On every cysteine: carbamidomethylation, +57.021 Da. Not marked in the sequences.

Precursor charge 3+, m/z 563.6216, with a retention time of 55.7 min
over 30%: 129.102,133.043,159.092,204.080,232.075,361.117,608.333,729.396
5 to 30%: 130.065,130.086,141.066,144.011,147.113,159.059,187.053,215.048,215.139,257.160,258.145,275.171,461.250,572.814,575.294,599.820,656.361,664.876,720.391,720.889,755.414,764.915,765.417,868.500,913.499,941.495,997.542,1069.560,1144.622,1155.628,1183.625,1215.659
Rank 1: CAEIAAQRTINWQK [0.99]
PTMs: only the fixed ones; Elemental formula: C72H117N23O22S; Error: -2.0 ppm; Explained intensity: 78%; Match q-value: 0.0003; Termini: one end was not made by the enzyme; Order taken from the database: A6-I10
Annotation: 129.102: y1-H2O+, 130.086: y1-NH3+, 133.043: a1+, 147.113: y1+, 159.092: immonium W, 204.080: a2+, 215.139: int(TI), 232.075: b2+, 257.160: y2-H2O+, 258.145: y2-NH3+, 275.171: y2+, 361.117: b3+, 461.250: y3+, 572.814: y9++, 575.294: y4+, 599.820: y10-NH3++, 608.333: y10++, 656.361: y11-NH3++, 664.876: y11++, 720.391: y12-H2O++, 720.889: y12-NH3++, 729.396: y12++, 764.915: y13++, 765.417: y13++ 13C, 1144.622: y9+, 1215.659: y10+

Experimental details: The digest was prepared with trypsin. Spectra were acquired by HCD fragmentation; the instrument was Orbitrap Exploris 480.